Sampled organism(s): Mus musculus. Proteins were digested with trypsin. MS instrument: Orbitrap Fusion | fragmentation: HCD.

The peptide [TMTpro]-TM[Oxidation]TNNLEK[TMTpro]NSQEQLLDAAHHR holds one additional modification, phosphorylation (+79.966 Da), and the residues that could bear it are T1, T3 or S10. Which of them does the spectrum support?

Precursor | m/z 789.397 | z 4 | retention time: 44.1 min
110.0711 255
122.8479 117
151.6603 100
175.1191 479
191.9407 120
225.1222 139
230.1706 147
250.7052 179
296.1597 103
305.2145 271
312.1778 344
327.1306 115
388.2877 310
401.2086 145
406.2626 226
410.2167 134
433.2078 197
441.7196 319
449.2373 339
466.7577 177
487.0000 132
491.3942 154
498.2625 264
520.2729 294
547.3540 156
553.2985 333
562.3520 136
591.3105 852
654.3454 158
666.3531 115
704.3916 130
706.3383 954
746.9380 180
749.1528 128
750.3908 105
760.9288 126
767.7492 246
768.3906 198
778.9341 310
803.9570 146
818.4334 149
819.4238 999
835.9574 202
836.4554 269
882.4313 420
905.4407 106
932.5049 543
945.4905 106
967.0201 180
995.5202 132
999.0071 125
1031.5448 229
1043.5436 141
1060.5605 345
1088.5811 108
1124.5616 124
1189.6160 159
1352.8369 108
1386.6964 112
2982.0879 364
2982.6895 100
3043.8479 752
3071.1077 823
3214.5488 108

For b8(2+) at 778.9341, b9(2+) at 835.9574 and b5 at 882.4313, S10 gives a match and placement on T3 gives none. b2 at 553.2985, b8(2+) at 778.9341 and b5 at 882.4313 can be explained by S10 but not by T1. [TMTpro]-TM[Oxidation]TNNLEK[TMTpro]NS[Phospho]QEQLLDAAHHR, modified at S10.

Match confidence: 99%
Matched peaks: [(110.07, "Imm-H"), (175.12, "y1"), (225.12, "y3(2+)"), (296.16, "y5(2+)"), (305.21, "cleaved tag"), (312.18, "y2"), (401.21, "y7-H2O(2+)"), (406.26, "b1"), (410.22, "y7(2+)"), (449.24, "y3"), (466.76, "y8(2+)"), (520.27, "y4"), (547.35, "int. K[TMTpro]N"), (553.30, "b2"), (562.35, "int. EK[TMTpro]"), (591.31, "y5"), (654.35, "b3"), (704.39, "b4-CH4SO"), (706.34, "y6"), (768.39, "b4"), (778.93, "b8(2+)"), (818.43, "b5-CH4SO"), (819.42, "y7"), (835.96, "b9(2+)"), (836.46, "b9(2+) M+1"), (882.43, "b5"), (932.50, "y8"), (967.02, "y14-H3PO4(2+)"), (995.52, "b6"), (1031.54, "y15-H3PO4(2+)"), (1043.54, "y9-NH3"), (1060.56, "y9"), (1124.56, "b7"), (1189.62, "y10"), (1386.70, "y12-H3PO4")]